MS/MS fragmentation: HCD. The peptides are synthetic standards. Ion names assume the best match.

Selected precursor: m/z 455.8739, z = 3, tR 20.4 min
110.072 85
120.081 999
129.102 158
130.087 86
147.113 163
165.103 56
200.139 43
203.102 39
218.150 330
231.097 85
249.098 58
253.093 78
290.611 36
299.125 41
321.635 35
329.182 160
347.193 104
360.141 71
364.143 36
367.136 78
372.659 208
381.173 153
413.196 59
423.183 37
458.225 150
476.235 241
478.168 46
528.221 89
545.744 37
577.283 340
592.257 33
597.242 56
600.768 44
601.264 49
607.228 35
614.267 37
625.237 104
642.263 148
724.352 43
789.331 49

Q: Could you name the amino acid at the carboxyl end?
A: K = lysine.

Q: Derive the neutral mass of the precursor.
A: 1364.600 Da, the result of (m/z minus 1.00728) times 3.

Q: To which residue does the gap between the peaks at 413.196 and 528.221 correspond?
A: Difference 115.025, in line with aspartate (D) (residue mass 115.027).

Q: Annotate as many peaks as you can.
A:
| m/z | ion |
|---|---|
| 147.113 | y1 +K |
| 218.150 | y2 +A |
| 347.193 | y3 +E |
| 476.235 | y4 +E |
| 577.283 | y5 +T |
| 724.352 | y6 +F |
| 545.744 | y9 2+ +HDN |
| 413.196 | b3 +FQH |
| 528.221 | b4 +D |
| 642.263 | b5 +N |
| 321.635 | b5 2+ |
| 789.331 | b6 +F |
| 129.102 | y1-H2O |
| 130.087 | y1-NH3 |
| 200.139 | y2-H2O |
| 329.182 | y3-H2O |
| 458.225 | y4-H2O |
| 600.768 | y10-H2O 2+ |
| 601.264 | y10-NH3 2+ |
| 625.237 | b5-NH3 |
| 614.267 | a5 |
| 203.102 | internal TE-CO |
| 231.097 | internal TE |
| 253.093 | internal HD |
| 360.141 | internal TEE |
| 367.136 | internal HDN |
| 110.072 | H immonium |
| 120.081 | F immonium |

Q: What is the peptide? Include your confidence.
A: FQHDNFTEEAK, 0.99

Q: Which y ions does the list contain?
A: y1, y2, y3, y4, y5, y6 and y9.

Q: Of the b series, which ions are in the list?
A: b3, b4, b5 and b6.

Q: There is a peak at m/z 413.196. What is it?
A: m/z 413.196 is labelled b3, which refers to the first 3 residues (FQH), charge 1+.